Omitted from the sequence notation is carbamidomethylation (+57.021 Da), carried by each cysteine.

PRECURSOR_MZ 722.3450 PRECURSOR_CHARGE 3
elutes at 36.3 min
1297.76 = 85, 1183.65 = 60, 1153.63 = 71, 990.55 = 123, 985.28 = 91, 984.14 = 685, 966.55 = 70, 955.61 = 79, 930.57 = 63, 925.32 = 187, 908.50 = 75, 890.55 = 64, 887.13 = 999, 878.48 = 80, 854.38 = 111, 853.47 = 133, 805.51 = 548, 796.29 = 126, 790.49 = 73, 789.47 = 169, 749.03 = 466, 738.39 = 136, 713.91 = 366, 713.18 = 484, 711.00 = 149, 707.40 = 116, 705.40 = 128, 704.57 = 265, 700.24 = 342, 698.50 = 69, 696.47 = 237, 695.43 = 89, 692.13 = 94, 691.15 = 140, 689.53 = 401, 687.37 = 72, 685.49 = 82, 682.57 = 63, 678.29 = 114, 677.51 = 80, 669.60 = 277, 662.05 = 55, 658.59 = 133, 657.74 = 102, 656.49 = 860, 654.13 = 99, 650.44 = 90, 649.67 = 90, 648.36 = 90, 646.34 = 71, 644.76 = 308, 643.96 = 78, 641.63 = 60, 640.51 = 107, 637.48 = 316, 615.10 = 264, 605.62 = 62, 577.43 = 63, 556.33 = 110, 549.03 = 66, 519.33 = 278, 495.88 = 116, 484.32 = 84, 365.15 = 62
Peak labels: y(8)++ 495.88; b(5) 556.33; y(9)++ 577.43; y(15)+++ 637.48; y(16)+++ 656.49; b(6) 669.60; y(17)+++ 689.53; y(11)-H2O++ 696.47; y(6) 738.39; y(12)++ 749.03; y(13)++ 805.51; y(7) 853.47; y(14)++ 887.13; y(15)++ 955.61; y(16)++ 984.14; y(8) 990.55; y(9) 1153.63
Top candidate: VVGHYISQQYHDQFNSSR - 0.99
Formula: C95H137N29O30
Calculated mass: 2164.0086 Da
Mass error: +2.1 ppm
Intensity explained: 48%
Protein: Uncharacterized protein (NWMN_1237, A0A0H3K7W8)
Organism: Staphylococcus aureus
Residues whose order the peaks leave open: S7-Q9, Q13-R18

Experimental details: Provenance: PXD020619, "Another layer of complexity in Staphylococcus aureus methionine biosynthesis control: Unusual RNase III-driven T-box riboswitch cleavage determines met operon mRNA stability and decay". The sample derives from Staphylococcus aureus subsp. aureus str. Newman. Experimental condition: strain: Newman; material: cells; medium: chemically defined medium without methionine; treatment: methionine addition after methionine deprivation; dose: 10 mM methionine; time: 60 min after methionine addition; method: Orbitrap Elite, label-free. Proteins were subjected to digestion with trypsin. Fragmentation by CID. The fragment scans are low resolution (about ±0.5 m/z).